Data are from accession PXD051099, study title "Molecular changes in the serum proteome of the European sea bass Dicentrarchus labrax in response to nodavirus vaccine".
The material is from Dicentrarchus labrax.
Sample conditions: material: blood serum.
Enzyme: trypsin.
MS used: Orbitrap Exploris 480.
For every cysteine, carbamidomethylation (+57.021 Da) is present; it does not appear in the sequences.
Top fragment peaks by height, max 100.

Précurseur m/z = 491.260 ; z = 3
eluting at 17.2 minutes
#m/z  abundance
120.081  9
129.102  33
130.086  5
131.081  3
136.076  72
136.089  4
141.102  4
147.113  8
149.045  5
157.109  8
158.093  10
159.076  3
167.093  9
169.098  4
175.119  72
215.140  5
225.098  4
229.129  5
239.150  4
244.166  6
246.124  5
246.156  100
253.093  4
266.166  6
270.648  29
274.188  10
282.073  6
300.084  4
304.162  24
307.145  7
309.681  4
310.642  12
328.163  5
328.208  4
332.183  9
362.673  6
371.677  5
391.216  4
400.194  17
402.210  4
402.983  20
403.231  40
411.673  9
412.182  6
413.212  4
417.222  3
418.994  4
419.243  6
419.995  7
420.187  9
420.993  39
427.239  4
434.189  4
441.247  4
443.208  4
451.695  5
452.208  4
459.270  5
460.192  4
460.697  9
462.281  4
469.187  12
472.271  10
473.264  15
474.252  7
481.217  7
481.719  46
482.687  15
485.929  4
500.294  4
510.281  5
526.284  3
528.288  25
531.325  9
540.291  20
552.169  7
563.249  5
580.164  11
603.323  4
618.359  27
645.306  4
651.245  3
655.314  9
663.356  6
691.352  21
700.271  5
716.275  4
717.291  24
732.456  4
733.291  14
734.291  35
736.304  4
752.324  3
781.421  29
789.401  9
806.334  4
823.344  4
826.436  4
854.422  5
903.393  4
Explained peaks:
y1 +R	175.12
y2 +V	274.19
y3 +E	403.23
y4 +K	531.33
y4^2	266.17
y5 +S	618.36
y5^2	309.68
y6 +Y	781.42
y6^2	391.22
b4	427.24
b5 +T	528.29
b6 +Y	691.35
b7 +Y	854.42
y1-18	157.11
y1-17	158.09
b2-17	239.15
b2-17^2	120.08
b5-18	510.28
a5	500.29
a6	663.36
Imm-Y	136.08
Possible sequences:
#1 VRGNTYYSKEVR (0.99)
Chemical formula: C64H102N20O20 | Theoretical neutral mass: 1470.7579 Da | Explained intensity: 32% | Bonds covered: 8 of 11 | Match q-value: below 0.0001 | Neutral mass: 1470.758 Da | Order not fixed by the main ion series: V1-N4